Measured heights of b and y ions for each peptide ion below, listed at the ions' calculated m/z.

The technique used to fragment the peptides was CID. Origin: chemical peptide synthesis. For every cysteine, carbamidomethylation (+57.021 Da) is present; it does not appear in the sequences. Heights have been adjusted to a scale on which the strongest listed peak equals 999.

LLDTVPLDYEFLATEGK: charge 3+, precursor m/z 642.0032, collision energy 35
691.846  999 [y12(2+)]
505.262  751 [y5]
618.346  722 [y6]
765.414  437 [y7]
434.225  403 [y4]
529.264  353 [y9(2+)]
542.318  345 [b5]
383.211  205 [y7(2+)]
867.482  152 [b8]
1057.520  143 [y9]
849.417  134 [y15(2+)]
894.457  119 [y8]
741.380  100 [y13(2+)]
333.177  97 [y3]
791.904  88 [y14(2+)]
443.250  72 [b4]
227.175  67 [b2]
1159.588  58 [b10]
752.455  43 [b7]
204.134  33 [y2]
309.676  32 [y6(2+)]
1306.656  25 [b11]
342.202  23 [b3]
1030.546  18 [b9]
253.134  3 [y5(2+)]

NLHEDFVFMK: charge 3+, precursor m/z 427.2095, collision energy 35
526.747  999 [y8(2+)]
524.290  663 [y4]
583.289  568 [y9(2+)]
501.738  480 [b8(2+)]
365.193  474 [b3]
756.331  450 [b6]
262.649  314 [y4(2+)]
147.113  302 [y1]
213.114  252 [y3(2+)]
378.669  184 [b6(2+)]
278.153  176 [y2]
609.263  133 [b5]
305.135  125 [b5(2+)]
336.183  119 [y5(2+)]
567.258  107 [b9(2+)]
494.236  103 [b4]
183.100  94 [b3(2+)]
228.134  66 [b2]
671.359  66 [y5]
855.400  64 [b7]
458.218  45 [y7(2+)]
1002.468  11 [b8]
425.222  9 [y3]
786.385  8 [y6]
915.428  2 [y7]

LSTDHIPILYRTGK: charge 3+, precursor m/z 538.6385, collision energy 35
707.396  999 [y12(2+)]
750.912  391 [y13(2+)]
737.430  335 [y6]
624.346  310 [y5]
947.567  275 [y8]
474.287  230 [y8(2+)]
599.359  222 [y10(2+)]
667.341  200 [b6]
656.872  190 [y11(2+)]
877.478  160 [b8]
369.219  141 [y6(2+)]
734.401  136 [b13(2+)]
554.257  109 [b5]
439.243  84 [b8(2+)]
201.123  79 [b2]
495.785  78 [b9(2+)]
764.394  65 [b7]
461.283  62 [y4]
655.367  59 [b11(2+)]
312.677  55 [y5(2+)]
417.198  42 [b4]
425.761  38 [y7(2+)]
382.701  36 [b7(2+)]
705.891  29 [b12(2+)]
850.515  22 [y7]
990.562  22 [b9]
305.182  18 [y3]
204.134  12 [y2]
302.171  11 [b3]
1060.651  9 [y9]
577.316  7 [b10(2+)]
231.145  2 [y4(2+)]
153.095  2 [y3(2+)]
1153.625  1 [b10]

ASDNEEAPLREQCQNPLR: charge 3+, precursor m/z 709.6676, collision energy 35
805.907  999 [y13(2+)]
741.386  840 [y12(2+)]
600.799  183 [y9(2+)]
657.341  110 [y10(2+)]
517.189  108 [b5]
976.942  95 [b17(2+)]
871.874  88 [b15(2+)]
499.299  82 [y4]
705.867  82 [y11(2+)]
646.231  80 [b6]
385.256  73 [y3]
787.388  66 [y6]
1044.489  62 [y8]
627.357  47 [y5]
915.447  46 [y7]
750.823  40 [b13(2+)]
606.778  35 [b11(2+)]
814.852  30 [b14(2+)]
388.146  30 [b4]
670.807  29 [b12(2+)]
542.257  20 [b10(2+)]
717.269  17 [b7]
458.227  15 [y7(2+)]
522.748  13 [y8(2+)]
394.198  12 [y6(2+)]
288.203  10 [y2]
274.103  9 [b3]
920.400  8 [b16(2+)]
1083.506  7 [b10]
1212.549  4 [b11]
1200.590  2 [y9]
1628.697  1 [b14]
314.182  1 [y5(2+)]
1340.608  1 [b12]

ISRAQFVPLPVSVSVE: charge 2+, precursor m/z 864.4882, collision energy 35
802.457  999 [b7]
926.519  744 [y9]
1012.594  551 [b9]
716.383  360 [y7]
1208.715  224 [b11]
741.427  223 [b14(2+)]
703.389  129 [b6]
1394.815  128 [b13]
1025.588  126 [y10]
790.962  93 [b15(2+)]
697.911  91 [b13(2+)]
648.377  58 [b12(2+)]
520.261  43 [y5]
1295.747  37 [b12]
556.320  31 [b5]
1172.656  29 [y11]
899.510  25 [b8]
604.861  24 [b11(2+)]
334.161  21 [y3]
1481.848  20 [b14]
829.467  15 [y8]
506.801  13 [b9(2+)]
1371.752  12 [y13]
433.229  12 [y4]
555.327  11 [b10(2+)]
807.946  10 [y15(2+)]
357.224  10 [b3]
764.430  9 [y14(2+)]
428.262  9 [b4]
1300.715  8 [y12]
1109.647  6 [b10]
247.129  4 [y2]
619.330  3 [y6]
450.259  3 [b8(2+)]
1580.916  1 [b15]
1527.853  1 [y14]
1614.885  1 [y15]

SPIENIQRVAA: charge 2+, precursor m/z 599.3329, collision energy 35
554.809  999 [b10(2+)]
519.291  741 [b9(2+)]
469.756  454 [b8(2+)]
541.262  170 [b5]
544.320  129 [y5]
416.262  105 [y4]
771.447  102 [y7]
900.490  91 [y8]
938.505  72 [b8]
1037.574  71 [b9]
427.219  70 [b4]
654.346  55 [b6]
782.404  52 [b7]
657.404  46 [y6]
298.176  29 [b3]
1013.574  23 [y9]
260.160  15 [y3]
507.291  15 [y9(2+)]
185.092  6 [b2]
1108.611  3 [b10]
329.206  1 [y6(2+)]
450.749  1 [y8(2+)]
386.227  1 [y7(2+)]
1110.627  1 [y10]

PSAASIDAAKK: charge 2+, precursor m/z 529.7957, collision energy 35
732.425  999 [y7]
874.499  918 [y9]
803.462  658 [y8]
417.282  513 [y4]
961.531  485 [y10]
481.269  475 [y10(2+)]
437.753  457 [y9(2+)]
645.393  398 [y6]
642.309  381 [b7]
327.166  311 [b4]
912.479  307 [b10]
256.129  230 [b3]
185.092  188 [b2]
784.384  155 [b9]
414.198  124 [b5]
275.208  107 [y2]
346.245  72 [y3]
456.743  65 [b10(2+)]
402.235  42 [y8(2+)]
713.346  33 [b8]
366.716  22 [y7(2+)]
323.200  11 [y6(2+)]
532.309  4 [y5]

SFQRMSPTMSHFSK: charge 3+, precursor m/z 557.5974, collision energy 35
718.842  999 [y12(2+)]
719.324  999 [b12(2+)]
737.340  732 [b6]
467.726  708 [y8(2+)]
468.224  708 [b8(2+)]
605.304  416 [y5]
736.345  381 [y6]
934.445  281 [y8]
935.440  240 [b8]
762.840  203 [b13(2+)]
369.174  181 [b6(2+)]
837.392  181 [y7]
518.272  156 [y4]
519.267  131 [b4]
654.813  117 [y11(2+)]
381.213  107 [y3]
511.242  106 [y9(2+)]
650.308  96 [b5]
235.108  95 [b2]
645.790  79 [b11(2+)]
417.700  73 [b7(2+)]
533.744  64 [b9(2+)]
234.145  52 [y2]
303.156  45 [y5(2+)]
792.377  42 [y13(2+)]
260.137  38 [b4(2+)]
577.260  36 [b10(2+)]
259.640  29 [y4(2+)]
325.658  28 [b5(2+)]
1066.481  22 [b9]
1021.477  18 [y9]
419.200  17 [y7(2+)]
834.393  17 [b7]
363.166  15 [b3]
1153.513  14 [b10]
191.110  5 [y3(2+)]
1152.518  4 [y10]
1290.572  1 [b11]

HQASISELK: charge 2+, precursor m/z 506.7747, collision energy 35
747.425  999 [y7]
753.353  547 [b7]
875.483  473 [y8]
260.197  358 [y2]
266.125  321 [b2]
866.437  219 [b8]
676.388  127 [y6]
476.271  94 [y4]
537.278  60 [b5]
337.162  40 [b3]
389.239  32 [y3]
589.356  27 [y5]
147.113  22 [y1]
438.245  22 [y8(2+)]
624.310  19 [b6]
424.194  17 [b4]
433.722  9 [b8(2+)]
269.143  8 [b5(2+)]
377.180  4 [b7(2+)]
238.639  2 [y4(2+)]

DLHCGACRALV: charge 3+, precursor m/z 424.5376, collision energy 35
577.763  999 [b10(2+)]
521.221  214 [b9(2+)]
522.247  127 [y9(2+)]
618.339  84 [y5]
327.637  62 [b6(2+)]
485.703  33 [b8(2+)]
407.652  18 [b7(2+)]
309.673  17 [y5(2+)]
366.177  17 [b3]
458.309  17 [y4]
231.170  12 [y2]
229.118  10 [b2]
654.266  10 [b6]
453.718  6 [y8(2+)]
302.207  5 [y3]
292.118  4 [b5(2+)]
345.192  4 [y6(2+)]
689.376  4 [y6]
814.297  1 [b7]
746.398  1 [y7]
1041.435  1 [b9]
906.428  1 [y8]

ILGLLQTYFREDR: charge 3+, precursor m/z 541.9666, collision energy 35
699.362  999 [y11(2+)]
755.904  91 [y12(2+)]
614.309  68 [y9(2+)]
227.175  51 [b2]
557.767  42 [y8(2+)]
670.852  21 [y10(2+)]
397.281  14 [b4]
284.197  14 [b3]
510.365  10 [b5]
443.214  7 [y6(2+)]
493.738  6 [y7(2+)]
290.146  3 [y2]
638.424  3 [b6]
361.683  3 [y5(2+)]
725.390  3 [b12(2+)]
667.877  3 [b11(2+)]
175.119  2 [y1]
739.471  1 [b7]
419.188  1 [y3]
902.535  1 [b8]
288.148  1 [y4(2+)]
603.356  1 [b10(2+)]
722.358  1 [y5]
885.421  1 [y6]
575.290  1 [y4]
1049.603  1 [b9]
986.469  1 [y7]

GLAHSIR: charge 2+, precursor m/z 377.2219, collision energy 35
292.169  999 [y5(2+)]
256.651  560 [y4(2+)]
583.331  458 [y5]
512.294  430 [y4]
171.113  186 [b2]
175.119  147 [y1]
466.241  143 [b5]
348.711  83 [y6(2+)]
242.150  61 [b3]
288.203  45 [y2]
579.325  37 [b6]
290.166  3 [b6(2+)]
190.108  1 [b4(2+)]